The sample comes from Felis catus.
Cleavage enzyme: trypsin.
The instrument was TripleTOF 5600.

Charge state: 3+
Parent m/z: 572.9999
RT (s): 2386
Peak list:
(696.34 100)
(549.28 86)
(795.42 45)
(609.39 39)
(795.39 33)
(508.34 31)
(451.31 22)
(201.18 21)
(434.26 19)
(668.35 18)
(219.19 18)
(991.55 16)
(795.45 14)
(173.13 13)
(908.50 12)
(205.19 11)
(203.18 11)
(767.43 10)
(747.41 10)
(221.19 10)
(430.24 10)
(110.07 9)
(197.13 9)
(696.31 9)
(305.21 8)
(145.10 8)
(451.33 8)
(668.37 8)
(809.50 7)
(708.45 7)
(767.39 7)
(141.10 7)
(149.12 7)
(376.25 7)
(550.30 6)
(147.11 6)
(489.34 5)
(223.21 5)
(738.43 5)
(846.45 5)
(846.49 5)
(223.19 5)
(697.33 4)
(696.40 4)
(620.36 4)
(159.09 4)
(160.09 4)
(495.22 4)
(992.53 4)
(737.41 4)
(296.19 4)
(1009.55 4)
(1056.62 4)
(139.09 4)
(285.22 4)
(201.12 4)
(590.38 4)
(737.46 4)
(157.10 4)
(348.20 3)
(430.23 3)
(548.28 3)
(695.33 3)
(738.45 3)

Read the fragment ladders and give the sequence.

The precursor at m/z 572.9999, charge 3+, has a neutral mass of 1715.978 Da.

Stepping through the y ions from the C-terminus, beginning from water plus a proton (19.018):
y2 508.34: +489.32 = maybe G + K(+304.21); order not shown
y3 609.39: +101.05 = T
y4 708.45: +99.06 = V
y5 809.50: +101.05 = T
MH+ exceeds the last y ion by 907.49, corresponding to a gap that this step does not resolve

b series, N-terminal residue first, counted from a proton (1.007):
b1 434.26: +433.25 = E with the terminal +304.21
b2 549.28: +115.02 = D
b3 696.34: +147.06 = F
b4 795.42: +99.08 = V
b5 908.50: +113.08 = L/I
b6 1009.55: +101.05 = T

Result: [iTRAQ8plex]-EDFVLTVT{489.32}, incomplete where a mass is shown. Any L could be I.

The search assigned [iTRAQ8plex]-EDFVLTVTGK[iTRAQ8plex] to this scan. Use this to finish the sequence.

Gap 489.32 -> GK[iTRAQ8plex] (489.322)
Whole peptide: calculated 1715.992 Da, measured 1715.978.

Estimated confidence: 0.99
What each peak is: {"201.12": "TV internal", "296.19": "y_3-H2O 2+", "305.21": "cleaved tag", "434.26": "b_1", "508.34": "y_2", "549.28": "b_2", "609.39": "y_3", "668.35": "a_3", "696.34": "b_3", "708.45": "y_4", "795.42": "b_4", "809.50": "y_5", "908.50": "b_5", "991.55": "b_6-H2O", "1009.55": "b_6"}